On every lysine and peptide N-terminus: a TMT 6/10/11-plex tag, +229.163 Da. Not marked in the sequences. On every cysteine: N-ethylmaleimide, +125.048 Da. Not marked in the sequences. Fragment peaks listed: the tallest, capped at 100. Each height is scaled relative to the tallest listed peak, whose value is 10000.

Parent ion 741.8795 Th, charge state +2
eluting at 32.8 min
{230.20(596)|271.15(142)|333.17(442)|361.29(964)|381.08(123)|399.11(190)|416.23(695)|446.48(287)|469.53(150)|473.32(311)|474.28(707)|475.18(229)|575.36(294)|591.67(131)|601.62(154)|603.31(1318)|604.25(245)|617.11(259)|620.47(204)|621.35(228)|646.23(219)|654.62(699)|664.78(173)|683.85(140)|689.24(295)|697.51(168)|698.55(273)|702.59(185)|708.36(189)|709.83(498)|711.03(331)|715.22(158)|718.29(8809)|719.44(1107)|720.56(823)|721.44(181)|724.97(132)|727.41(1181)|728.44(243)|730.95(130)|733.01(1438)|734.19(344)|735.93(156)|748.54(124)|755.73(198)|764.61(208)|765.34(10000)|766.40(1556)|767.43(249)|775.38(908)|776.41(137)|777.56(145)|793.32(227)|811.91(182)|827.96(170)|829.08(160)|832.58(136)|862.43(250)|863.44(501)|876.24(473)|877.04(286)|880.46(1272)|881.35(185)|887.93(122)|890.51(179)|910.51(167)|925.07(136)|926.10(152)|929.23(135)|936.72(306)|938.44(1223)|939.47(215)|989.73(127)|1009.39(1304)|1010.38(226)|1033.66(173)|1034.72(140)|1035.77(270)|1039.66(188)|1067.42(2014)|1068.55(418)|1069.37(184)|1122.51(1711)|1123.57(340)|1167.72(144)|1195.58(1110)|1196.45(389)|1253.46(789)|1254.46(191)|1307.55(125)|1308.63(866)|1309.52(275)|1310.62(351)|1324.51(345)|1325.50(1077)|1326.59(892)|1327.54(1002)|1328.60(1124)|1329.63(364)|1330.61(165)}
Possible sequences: {"MLEDGYEQLR": "high, 99%"}
PTMs: only the fixed ones
Error: +3.9 ppm
From protein: Ubiquitin-protein ligase E3B (Ube3b, Q9ES34)
Species: Mus musculus
Neutral mass: 1481.744 Da
Residues the ladder does not order: none
Assignments: [(333.17, "a1"), (361.29, "b1"), (416.23, "y3"), (474.28, "b2"), (475.18, "b2 M+1"), (575.36, "a3"), (603.31, "b3"), (604.25, "b3 M+1"), (718.29, "b4"), (719.44, "b4 M+1"), (733.01, "p-H2O^2"), (765.34, "y6"), (766.40, "y6 M+1"), (775.38, "b5"), (776.41, "b5 M+1"), (862.43, "y7-H2O"), (863.44, "y7-NH3"), (880.46, "y7"), (881.35, "y7 M+1"), (938.44, "b6"), (939.47, "b6 M+1"), (1009.39, "y8"), (1010.38, "y8 M+1"), (1067.42, "b7"), (1068.55, "b7 M+1"), (1122.51, "y9"), (1123.57, "y9 M+1"), (1195.58, "b8"), (1196.45, "b8 M+1"), (1308.63, "b9"), (1309.52, "b9 M+1")]

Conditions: The biological material was derived from Mus musculus. Protein digestion was performed with trypsin. Spectra from LTQ Orbitrap Velos, fragmentation method CID. The fragment scans are low resolution (about ±0.5 m/z).